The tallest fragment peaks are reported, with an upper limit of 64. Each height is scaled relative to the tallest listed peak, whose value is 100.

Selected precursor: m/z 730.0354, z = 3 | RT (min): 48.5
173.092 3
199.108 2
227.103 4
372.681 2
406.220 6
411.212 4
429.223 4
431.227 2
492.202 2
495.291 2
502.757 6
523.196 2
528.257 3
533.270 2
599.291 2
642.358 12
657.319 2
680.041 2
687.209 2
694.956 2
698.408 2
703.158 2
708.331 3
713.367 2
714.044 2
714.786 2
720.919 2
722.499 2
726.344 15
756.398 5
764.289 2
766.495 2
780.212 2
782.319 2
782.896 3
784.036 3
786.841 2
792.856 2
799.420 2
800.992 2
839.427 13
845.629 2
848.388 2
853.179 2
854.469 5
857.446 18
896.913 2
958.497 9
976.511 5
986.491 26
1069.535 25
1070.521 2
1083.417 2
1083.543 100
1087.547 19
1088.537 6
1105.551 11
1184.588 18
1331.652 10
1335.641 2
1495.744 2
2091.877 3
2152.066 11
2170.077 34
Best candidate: EPHRHSIFTPETNPRAGLE, firm, 99%
Calculated mass: 2187.0821 Da
Intensity explained: 62%
Backbone bonds with an ion: 10 of 18
What each peak is: 199.108 (a2+), 227.103 (b2+), 372.681 (b6++), 429.223 (b7++), 431.227 (int(HRH)), 502.757 (b8++), 533.270 (y10-H2O++), 642.358 (y6+), 657.319 (b5+), 708.331 (b12-NH3++), 726.344 (b6-H2O+), 756.398 (y7+), 839.427 (b7-H2O+), 857.446 (b7+), 986.491 (y9+), 1083.543 (y10+), 1087.547 (b9-H2O+), 1088.537 (b9-NH3+), 1105.551 (b9+), 1184.588 (y11+), 1331.652 (b11+)

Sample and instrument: Organism(s): Homo sapiens. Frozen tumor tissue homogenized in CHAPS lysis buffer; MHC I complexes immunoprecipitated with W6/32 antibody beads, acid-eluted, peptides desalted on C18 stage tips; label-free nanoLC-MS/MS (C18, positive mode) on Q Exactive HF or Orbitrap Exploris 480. Recorded for this sample: material: lung tumor tissue; clinical group: non-small cell lung carcinoma; extract: MHC class I immunoprecipitation (W6/32), eluted peptides. Undigested sample; no protease applied.